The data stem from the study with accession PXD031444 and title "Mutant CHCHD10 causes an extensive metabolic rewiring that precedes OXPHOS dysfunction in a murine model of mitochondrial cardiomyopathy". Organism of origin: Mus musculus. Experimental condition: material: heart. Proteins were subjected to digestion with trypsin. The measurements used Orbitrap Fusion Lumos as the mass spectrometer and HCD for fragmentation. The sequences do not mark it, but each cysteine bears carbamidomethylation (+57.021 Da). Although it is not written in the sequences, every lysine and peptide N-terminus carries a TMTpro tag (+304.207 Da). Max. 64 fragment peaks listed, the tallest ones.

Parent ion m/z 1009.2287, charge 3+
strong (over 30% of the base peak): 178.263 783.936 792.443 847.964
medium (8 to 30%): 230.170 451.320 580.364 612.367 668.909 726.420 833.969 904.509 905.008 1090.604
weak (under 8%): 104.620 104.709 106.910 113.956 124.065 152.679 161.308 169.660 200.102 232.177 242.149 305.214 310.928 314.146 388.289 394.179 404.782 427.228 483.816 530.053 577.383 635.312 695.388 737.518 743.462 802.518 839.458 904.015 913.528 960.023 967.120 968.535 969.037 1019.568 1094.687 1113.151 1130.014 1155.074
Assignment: KAGTQELDDQIQANLPDEK
Match confidence: 99%
Modified residues: only the fixed ones
Error: +3.1 ppm
Matched intensity: 71%
Bonds covered: 16 of 18
From protein: Calpain-1 catalytic subunit (Capn1, O35350)
Protein's organism: Mus musculus
Assigned peaks: 200.102 QA internal | 242.149 QI internal | 305.214 cleaved tag | 314.146 QAN internal | 404.782 b2²⁺ | 427.228 IQAN internal | 451.320 y1 | 483.816 b4²⁺ | 580.364 y2 | 612.367 b6²⁺ | 668.909 b7²⁺ | 695.388 y3 | 726.420 b8²⁺ | 737.518 b1 | 783.936 b9²⁺ | 792.443 y4 | 839.458 b10-NH3²⁺ | 847.964 b10²⁺ | 904.509 b11²⁺ | 905.008 b11²⁺ isotope | 960.023 b12-NH3²⁺ | 968.535 b12²⁺ | 969.037 b12²⁺ isotope | 1019.568 y6 | 1090.604 y7 | 1094.687 b5